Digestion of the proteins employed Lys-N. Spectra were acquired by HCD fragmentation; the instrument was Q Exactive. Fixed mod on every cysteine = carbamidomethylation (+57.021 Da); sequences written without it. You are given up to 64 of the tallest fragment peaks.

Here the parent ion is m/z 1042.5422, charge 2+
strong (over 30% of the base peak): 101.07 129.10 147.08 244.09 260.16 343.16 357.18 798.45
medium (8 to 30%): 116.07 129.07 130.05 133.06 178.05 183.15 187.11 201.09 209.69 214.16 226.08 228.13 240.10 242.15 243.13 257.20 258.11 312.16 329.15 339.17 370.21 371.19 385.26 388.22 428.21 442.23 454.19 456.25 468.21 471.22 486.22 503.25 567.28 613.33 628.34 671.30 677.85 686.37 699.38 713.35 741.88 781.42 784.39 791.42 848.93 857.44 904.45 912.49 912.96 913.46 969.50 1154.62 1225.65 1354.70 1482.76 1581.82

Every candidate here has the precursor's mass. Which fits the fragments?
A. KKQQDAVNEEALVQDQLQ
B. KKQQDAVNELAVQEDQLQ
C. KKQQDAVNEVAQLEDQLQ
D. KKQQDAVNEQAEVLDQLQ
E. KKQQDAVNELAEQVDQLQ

Answer E: KKQQDAVNELAEQVDQLQ.

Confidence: 0.99
Peaks accounted for: QD internal at 244.09; y1+ at 147.08; y2+ at 260.16; NEL internal at 357.18; VNE internal at 343.16; b7+ at 798.45; immonium Q at 101.07; b10+ at 1154.62; b11+ at 1225.65; AEQ internal at 329.15; b13++ at 741.88; b5+ at 628.34; b15++ at 848.93; y3-H2O+ at 370.21; y1-NH3+ at 130.05; b16++ isotope at 913.46; NELA internal at 428.21; b14++ at 791.42; b12+ at 1354.70; NEL-H2O internal at 339.17; EQ-H2O internal at 240.10; b16++ at 912.96; EQ internal at 258.11; y2-H2O+ at 242.15; VNEL internal at 456.25; b12++ at 677.85; b2+ at 257.20; y3+ at 388.22; b17++ at 969.50; b6+ at 699.38; y4+ at 503.25; AE internal at 201.09; y2-NH3+ at 243.13; y3-NH3+ at 371.19; QVDQ internal at 471.22; b8+ at 912.49; b13+ at 1482.76; b14+ at 1581.82; y6-NH3+ at 713.35; b3+ at 385.26; b11++ at 613.33; b16-NH3++ at 904.45; QV internal at 228.13; LAEQ internal at 442.23; b7-NH3+ at 781.42; y4-NH3+ at 486.22; y1-H2O+ at 129.07